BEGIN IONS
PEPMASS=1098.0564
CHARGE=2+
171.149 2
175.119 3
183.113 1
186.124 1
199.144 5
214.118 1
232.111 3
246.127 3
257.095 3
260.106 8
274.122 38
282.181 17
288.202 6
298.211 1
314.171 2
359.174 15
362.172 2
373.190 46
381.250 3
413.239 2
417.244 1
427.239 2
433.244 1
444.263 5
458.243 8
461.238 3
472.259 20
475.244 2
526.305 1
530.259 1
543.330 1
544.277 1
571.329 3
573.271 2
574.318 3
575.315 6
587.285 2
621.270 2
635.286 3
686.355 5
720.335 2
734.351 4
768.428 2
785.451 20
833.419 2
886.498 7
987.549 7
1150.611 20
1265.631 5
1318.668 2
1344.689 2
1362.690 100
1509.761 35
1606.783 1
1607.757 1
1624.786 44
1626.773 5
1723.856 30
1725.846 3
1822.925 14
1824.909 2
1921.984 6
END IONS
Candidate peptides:
1. IC[+57.0215]VVVDFPDYTTPIGTEIR 0.99
Chemical formula: C99H155N23O31S
Error: +0.1 ppm
Explained intensity: 88%
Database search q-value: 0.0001
Species: Nitrososphaera viennensis
Measured neutral mass: 2194.098 Da
Order not fixed by the main ion series: I1-C2, P13-I14, G15-T16
Peak labels:
175.119: y1+
288.202: y2+
417.244: y3+
575.315: y5+
785.451: y7+
886.498: y8+
987.549: y9+
1150.611: y10+
1265.631: y11+
1362.690: y12+
1509.761: y13+
1624.786: y14+
1723.856: y15+
1822.925: y16+
1921.984: y17+
274.122: b2+
373.190: b3+
472.259: b4+
571.329: b5+
686.355: b6+
833.419: b7+
768.428: y7-NH3+
1344.689: y12-H2O+
1606.783: y14-H2O+
1607.757: y14-NH3+
246.127: a2+
444.263: a4+
543.330: a5+
171.149: internal VV-CO
199.144: internal VV
232.111: internal C[+57.0215]V-CO
260.106: internal C[+57.0215]V
298.211: internal VVV
314.171: internal VVD
359.174: internal C[+57.0215]VV
362.172: internal VDF
413.239: internal VVVD
458.243: internal C[+57.0215]VVV
461.238: internal VVDF

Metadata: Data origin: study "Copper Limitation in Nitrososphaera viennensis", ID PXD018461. Sample species: Nitrososphaera viennensis EN76. The sample: strain: EN76; material: cells; treatment: copper limitation (TETA chelator); time: 13 days; extract: TRIzol protein extract. The protease here was trypsin. Tandem mass spectra were obtained on Q Exactive Plus. The peak lists were processed by MaxQuant, which moves fragments of known charge to their 1+ m/z.